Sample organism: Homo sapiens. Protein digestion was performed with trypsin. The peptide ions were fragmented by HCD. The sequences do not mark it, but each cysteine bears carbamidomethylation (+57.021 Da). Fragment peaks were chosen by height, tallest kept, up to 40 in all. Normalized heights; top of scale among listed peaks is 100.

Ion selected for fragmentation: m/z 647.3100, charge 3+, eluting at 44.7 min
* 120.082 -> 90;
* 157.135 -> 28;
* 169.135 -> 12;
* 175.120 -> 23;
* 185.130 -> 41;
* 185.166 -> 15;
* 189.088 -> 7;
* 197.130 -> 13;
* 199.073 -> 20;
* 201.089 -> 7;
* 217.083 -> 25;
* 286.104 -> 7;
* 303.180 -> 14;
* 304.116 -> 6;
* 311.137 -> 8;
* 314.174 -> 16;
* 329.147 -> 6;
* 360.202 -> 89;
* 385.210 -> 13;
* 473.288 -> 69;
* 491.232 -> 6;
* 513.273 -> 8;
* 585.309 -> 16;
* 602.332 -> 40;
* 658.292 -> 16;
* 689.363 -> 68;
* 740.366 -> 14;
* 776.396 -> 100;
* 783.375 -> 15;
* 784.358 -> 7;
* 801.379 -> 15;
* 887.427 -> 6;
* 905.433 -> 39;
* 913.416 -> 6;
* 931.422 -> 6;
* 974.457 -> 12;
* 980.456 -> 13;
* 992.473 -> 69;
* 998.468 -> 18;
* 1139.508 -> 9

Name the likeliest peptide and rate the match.
LAEAQSNSFSESSELGQR
P(correct): 0.99

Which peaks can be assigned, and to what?
776.396 [y_7]; 120.082 [immonium F]; 360.202 [y_3]; 473.288 [y_4]; 992.473 [y_9]; 689.363 [y_6]; 185.130 [b_2]; 602.332 [y_5]; 905.433 [y_8]; 157.135 [a_2]; 217.083 [int(SE)]; 175.120 [y_1]; 199.073 [int(SE-H2O)]; 314.174 [b_3]; 585.309 [y_5-NH3]; 783.375 [b_8-H2O]; 801.379 [b_8]; 303.180 [y_2]; 385.210 [b_4]; 974.457 [y_9-H2O]; 513.273 [b_5]; 311.137 [int(EAQ-H2O)]; 201.089 [int(AE)]; 189.088 [int(SE-CO)]; 784.358 [b_8-NH3]; 286.104 [int(SES-H2O)]; 329.147 [int(EAQ)]; 304.116 [int(SES)]; 887.427 [y_8-H2O]; 931.422 [b_9-NH3]

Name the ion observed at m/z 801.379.
Ion: b_8. m/z: 801.379. Corresponds to the first 8 residues (LAEAQSNS), charge 1+.

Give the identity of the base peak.
At m/z 776.396: y_7, corresponding to the last 7 residues (SSELGQR), charge 1+.

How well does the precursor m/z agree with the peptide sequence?
Compared with the calculated m/z (647.3046), the error amounts to +8.4 ppm.